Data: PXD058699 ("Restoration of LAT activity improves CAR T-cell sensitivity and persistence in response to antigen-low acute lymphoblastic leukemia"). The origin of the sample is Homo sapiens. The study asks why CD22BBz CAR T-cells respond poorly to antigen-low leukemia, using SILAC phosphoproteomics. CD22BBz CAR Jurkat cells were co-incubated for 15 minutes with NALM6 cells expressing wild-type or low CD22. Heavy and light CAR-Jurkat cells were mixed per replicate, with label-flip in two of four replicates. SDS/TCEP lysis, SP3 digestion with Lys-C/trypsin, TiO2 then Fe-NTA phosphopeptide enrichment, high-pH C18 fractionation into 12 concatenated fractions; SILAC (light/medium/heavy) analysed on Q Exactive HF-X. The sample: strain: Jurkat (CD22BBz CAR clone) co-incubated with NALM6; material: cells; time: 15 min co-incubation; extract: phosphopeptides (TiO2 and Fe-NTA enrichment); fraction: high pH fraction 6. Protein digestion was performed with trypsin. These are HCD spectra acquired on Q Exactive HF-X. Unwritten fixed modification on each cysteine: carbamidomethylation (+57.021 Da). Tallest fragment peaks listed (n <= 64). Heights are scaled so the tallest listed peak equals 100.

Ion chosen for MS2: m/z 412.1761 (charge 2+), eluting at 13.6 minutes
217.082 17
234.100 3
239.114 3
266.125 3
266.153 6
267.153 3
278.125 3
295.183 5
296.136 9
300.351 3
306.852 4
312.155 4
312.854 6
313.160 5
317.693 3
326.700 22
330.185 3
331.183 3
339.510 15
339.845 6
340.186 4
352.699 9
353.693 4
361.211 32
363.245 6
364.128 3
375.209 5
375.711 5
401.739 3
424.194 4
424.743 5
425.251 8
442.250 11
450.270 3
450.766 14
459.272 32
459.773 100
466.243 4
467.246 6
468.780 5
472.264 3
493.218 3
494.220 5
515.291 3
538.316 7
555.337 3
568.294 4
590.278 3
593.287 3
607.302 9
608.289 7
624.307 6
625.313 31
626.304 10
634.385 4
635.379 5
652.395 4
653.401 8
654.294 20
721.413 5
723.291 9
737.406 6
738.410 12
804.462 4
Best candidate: VS[Phospho]DFGGR[Label:13C(6)] 0.65
Observed mass: 822.338 Da
Ion assignments: y4 = 442.250 | y6-H3PO4 = 626.304 | y3 = 295.183